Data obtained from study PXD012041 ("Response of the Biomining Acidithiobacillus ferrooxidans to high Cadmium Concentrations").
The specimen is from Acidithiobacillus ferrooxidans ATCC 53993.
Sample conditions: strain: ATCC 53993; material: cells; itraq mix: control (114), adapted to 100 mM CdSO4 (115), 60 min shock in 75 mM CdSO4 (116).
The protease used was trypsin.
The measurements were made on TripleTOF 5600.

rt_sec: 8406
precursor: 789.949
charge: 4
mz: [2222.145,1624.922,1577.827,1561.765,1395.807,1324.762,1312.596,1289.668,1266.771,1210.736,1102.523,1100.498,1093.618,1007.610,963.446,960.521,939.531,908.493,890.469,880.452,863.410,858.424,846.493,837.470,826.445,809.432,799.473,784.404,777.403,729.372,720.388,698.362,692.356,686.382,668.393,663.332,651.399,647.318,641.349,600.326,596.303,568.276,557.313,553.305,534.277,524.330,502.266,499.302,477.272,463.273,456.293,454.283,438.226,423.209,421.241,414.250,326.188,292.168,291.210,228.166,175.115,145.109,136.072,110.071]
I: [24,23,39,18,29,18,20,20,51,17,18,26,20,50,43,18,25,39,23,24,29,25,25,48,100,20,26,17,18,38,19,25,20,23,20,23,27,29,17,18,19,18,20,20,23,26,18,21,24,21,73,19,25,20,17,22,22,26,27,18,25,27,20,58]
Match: (itraq4)-DLRPVISLLDEHGQDLK(itraq4)LPGTDLPAR
Probability: 60%
Alternative assignments: something unlisted (40%)
Matched peaks:
- 826.445: y8
- 456.293: y4
- 110.071: imm(H)
- 1266.771: b10
- 1395.807: b11
- 145.109: tag ion
- 939.531: y9
- 1624.922: y14
- 326.188: y3-NH3
- 454.283: b7-H2O(2+)